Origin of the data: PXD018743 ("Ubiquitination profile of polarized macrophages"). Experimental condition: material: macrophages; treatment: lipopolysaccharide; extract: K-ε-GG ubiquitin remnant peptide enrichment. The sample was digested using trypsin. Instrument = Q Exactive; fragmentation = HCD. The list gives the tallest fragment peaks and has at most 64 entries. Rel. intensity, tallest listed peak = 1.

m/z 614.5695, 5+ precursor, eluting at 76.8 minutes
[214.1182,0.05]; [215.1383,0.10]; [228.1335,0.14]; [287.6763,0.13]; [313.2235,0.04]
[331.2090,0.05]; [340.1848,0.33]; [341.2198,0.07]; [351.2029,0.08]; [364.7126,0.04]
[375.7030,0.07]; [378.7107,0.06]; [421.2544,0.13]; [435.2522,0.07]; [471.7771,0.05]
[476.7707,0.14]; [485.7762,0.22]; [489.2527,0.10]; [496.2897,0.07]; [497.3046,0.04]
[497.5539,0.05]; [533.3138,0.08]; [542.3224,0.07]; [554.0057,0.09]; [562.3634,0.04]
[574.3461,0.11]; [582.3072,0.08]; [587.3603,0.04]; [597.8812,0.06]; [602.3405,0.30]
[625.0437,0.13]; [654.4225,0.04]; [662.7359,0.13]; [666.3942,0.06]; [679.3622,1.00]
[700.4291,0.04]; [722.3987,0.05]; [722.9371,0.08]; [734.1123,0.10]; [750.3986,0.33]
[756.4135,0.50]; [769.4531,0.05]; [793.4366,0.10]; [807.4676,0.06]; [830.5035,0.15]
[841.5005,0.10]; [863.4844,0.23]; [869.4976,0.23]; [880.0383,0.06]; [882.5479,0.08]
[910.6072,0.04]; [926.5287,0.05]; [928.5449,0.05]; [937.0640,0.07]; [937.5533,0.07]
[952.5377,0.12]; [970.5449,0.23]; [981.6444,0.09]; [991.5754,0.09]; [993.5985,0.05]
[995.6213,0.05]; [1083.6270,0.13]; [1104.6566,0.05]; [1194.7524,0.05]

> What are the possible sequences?
AFRNIPGITLLNVSKLNILKLAPGGHVGR (99%)

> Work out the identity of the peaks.
214.1182  int(NV)
215.1383  int(IT)
228.1335  int(NI)
313.2235  int(KLA)
331.2090  y3
340.1848  y7++
341.2198  int(LLN)
375.7030  y8++
378.7107  b7++
435.2522  b8++
476.7707  b9-H2O++
485.7762  b9++
489.2527  b4
496.2897  y10++
533.3138  b10-H2O++
542.3224  b10++
554.0057  y16+++
574.3461  a5
582.3072  y6
602.3405  b5
625.0437  y18+++
662.7359  y19+++
666.3942  y13++
679.3622  y7
700.4291  y20+++
722.9371  y14++
734.1123  y21+++
750.3986  y8
756.4135  b7
830.5035  y16++
841.5005  a8
863.4844  y9
869.4976  b8
880.0383  y17++
928.5449  y18-NH3++
937.0640  y18++
952.5377  b9-H2O
970.5449  b9
991.5754  y10
993.5985  y19++
1083.6270  b10
1104.6566  y11

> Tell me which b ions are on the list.
b4, b5, b7, b8, b9 and b10.

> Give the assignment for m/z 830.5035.
m/z 830.5035: y16++, the last 16 residues (SKLNILKLAPGGHVGR), charge 2+.